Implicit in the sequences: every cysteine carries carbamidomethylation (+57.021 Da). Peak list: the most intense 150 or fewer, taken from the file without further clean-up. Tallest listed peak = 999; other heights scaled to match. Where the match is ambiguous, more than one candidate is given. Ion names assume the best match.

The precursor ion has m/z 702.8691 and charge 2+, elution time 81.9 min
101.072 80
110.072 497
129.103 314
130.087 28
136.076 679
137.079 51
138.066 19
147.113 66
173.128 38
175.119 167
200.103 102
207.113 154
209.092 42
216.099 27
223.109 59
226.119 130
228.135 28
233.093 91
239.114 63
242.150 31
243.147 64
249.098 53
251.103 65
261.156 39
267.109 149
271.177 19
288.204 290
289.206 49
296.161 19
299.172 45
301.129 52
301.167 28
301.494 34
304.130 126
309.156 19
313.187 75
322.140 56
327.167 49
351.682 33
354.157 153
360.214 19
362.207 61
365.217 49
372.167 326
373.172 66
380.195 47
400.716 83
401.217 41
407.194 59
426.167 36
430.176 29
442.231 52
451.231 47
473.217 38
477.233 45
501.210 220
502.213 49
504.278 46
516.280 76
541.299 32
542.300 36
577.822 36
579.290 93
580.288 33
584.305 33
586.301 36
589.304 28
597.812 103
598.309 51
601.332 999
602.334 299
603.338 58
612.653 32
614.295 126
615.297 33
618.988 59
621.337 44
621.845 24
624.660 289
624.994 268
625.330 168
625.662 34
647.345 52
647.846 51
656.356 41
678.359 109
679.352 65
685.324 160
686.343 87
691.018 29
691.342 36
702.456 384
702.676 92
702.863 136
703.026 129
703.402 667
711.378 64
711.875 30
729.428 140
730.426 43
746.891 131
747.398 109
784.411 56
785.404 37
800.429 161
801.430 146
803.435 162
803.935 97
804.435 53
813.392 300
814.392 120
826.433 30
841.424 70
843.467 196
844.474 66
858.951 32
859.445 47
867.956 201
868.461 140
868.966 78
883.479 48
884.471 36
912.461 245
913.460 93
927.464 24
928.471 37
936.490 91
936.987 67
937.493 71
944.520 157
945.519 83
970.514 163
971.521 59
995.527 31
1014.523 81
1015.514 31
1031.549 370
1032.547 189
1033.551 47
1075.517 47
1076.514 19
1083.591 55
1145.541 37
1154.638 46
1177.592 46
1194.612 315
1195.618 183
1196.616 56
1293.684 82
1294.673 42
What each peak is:
136.076,imm Y
110.072,imm H
129.103,y1-H2O
970.514,y8
304.130,b3-H2O
233.093,b2-H2O
101.072,imm Q
147.113,y1
251.103,b2
223.109,a2
971.521,y8 isotope
784.411,y6
322.140,b3
1083.591,y9
137.079,imm Y isotope
883.479,y7
1154.638,y10
621.337,y11(2+)
656.356,y5
1145.541,b10
542.300,y9(2+)
577.822,y10(2+)
130.087,y1-NH3
Proposed sequence: YSALSVQHQMLK
Match confidence: 0.99
Close rivals: none
Mods: none
Chemical formula: C62H101N17O18S
Calculated monoisotopic mass: 1403.7231 Da
Bond coverage: 9 of 11
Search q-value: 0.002
Neutral mass: 1403.724 Da

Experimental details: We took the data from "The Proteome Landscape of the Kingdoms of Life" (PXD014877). Recorded for this sample: organism: Gallus gallus; fraction: high-pH fraction 7. Protein cleavage by trypsin. Run on Q Exactive, fragmented with HCD.